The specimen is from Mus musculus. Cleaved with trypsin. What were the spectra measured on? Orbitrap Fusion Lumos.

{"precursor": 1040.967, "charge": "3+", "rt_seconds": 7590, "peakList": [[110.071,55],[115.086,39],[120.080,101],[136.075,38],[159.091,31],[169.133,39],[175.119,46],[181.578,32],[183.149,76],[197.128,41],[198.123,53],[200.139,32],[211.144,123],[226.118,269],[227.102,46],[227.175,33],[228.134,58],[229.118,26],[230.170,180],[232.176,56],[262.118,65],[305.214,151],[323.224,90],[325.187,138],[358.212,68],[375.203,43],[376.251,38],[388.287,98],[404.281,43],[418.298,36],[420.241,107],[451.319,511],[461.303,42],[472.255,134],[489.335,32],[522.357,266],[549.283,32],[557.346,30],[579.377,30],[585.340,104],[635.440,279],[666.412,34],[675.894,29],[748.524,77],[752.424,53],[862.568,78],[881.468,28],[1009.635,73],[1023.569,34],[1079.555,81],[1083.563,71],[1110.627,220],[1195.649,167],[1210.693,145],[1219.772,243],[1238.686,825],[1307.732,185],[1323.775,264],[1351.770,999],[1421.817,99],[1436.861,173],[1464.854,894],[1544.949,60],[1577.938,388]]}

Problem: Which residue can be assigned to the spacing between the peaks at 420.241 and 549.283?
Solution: A gap of 129.042 fits glutamate (E), residue mass 129.043.

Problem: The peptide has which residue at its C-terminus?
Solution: K, lysine.

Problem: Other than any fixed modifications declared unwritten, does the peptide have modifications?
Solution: Yes. Modification entry: a TMTpro tag on the N-terminus, a TMTpro tag on K3 and a TMTpro tag on K19.

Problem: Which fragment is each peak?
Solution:
120.080 → Imm-F
169.133 → int. VP-28
183.149 → int. IP-28
197.128 → int. VP
198.123 → int. PQ-28
200.139 → int. QV-28
211.144 → int. IP
226.118 → int. PQ
227.175 → int. LI
228.134 → int. QV
262.118 → int. FN
305.214 → intact tag
325.187 → int. PQV
358.212 → int. PLF
375.203 → int. LFN
420.241 → b1
451.319 → y1
472.255 → int. PLFN
522.357 → y2
549.283 → b2
585.340 → int. PLFNI
635.440 → y3
748.524 → y4
862.568 → y5
1009.635 → y6
1110.627 → b4
1210.693 → a5
1219.772 → y8
1238.686 → b5
1323.775 → a6
1351.770 → b6
1436.861 → a7
1464.854 → b7
1577.938 → b8

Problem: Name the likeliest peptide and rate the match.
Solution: (tmtpro)-DEK(tmtpro)EQLIIPQVPLFNILAK(tmtpro)
Certainty: 0.99

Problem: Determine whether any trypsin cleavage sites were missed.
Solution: The peptide has 1, after K3.